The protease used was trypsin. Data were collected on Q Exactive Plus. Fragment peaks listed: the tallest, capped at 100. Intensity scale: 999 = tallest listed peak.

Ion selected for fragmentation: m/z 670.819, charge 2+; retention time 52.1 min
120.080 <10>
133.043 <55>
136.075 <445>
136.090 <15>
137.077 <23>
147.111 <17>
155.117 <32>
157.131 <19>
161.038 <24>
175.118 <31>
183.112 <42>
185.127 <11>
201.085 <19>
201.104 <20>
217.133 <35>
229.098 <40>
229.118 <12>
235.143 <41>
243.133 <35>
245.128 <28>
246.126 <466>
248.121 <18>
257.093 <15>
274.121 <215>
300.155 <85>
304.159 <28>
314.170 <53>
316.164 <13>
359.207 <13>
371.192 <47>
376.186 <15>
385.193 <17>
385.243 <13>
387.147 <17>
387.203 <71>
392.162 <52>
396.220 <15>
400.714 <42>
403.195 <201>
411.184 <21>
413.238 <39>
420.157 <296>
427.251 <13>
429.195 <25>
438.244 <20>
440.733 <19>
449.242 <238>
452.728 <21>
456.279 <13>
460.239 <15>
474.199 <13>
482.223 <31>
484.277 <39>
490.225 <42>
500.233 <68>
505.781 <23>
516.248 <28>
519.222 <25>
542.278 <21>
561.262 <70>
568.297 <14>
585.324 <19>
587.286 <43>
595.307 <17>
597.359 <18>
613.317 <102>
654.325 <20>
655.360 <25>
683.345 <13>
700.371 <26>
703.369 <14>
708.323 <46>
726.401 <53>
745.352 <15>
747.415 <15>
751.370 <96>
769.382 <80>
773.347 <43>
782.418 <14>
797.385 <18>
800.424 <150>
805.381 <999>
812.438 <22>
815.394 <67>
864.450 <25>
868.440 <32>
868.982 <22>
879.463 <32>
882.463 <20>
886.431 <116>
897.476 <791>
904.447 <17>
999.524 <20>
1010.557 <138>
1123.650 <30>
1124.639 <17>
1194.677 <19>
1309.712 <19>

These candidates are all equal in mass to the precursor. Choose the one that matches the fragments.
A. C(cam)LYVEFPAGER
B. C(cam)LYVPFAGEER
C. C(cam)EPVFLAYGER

C(cam)LYVPFAGEER, option B. Looking at matched b and y ions, we get 7 for A, 10 for B and 2 for C.

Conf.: confident
Fragment ions: 175.118: y1 +R | 304.159: y2 +E | 490.225: y4 +GE | 561.262: y5 +A | 708.323: y6 +F | 805.381: y7 +P | 403.195: y7^2+ | 904.447: y8 +V | 452.728: y8^2+ | 274.121: b2 +C(cam)L | 886.431: y8-H2O | 133.043: a1 | 246.126: a2 | 217.133: internal PF-CO | 245.128: internal PF | 316.164: internal PFA | 387.147: internal AGEE | 120.080: immonium F | 136.075: immonium Y | 137.077: immonium Y M+1
Likely also present: C(cam)LIEALDAILPPSRPTDK/3 at m/z 670.36, with 147.111: y1 | 387.203: b3 | 460.239: y4 | 516.248: b4 | 587.286: b5 | 700.371: b6 | 703.369: y6 | 800.424: y7 | 815.394: b7 | 897.476: y8 | 1010.557: y9 | 1123.650: y10 | 1194.677: y11 | 1309.712: y12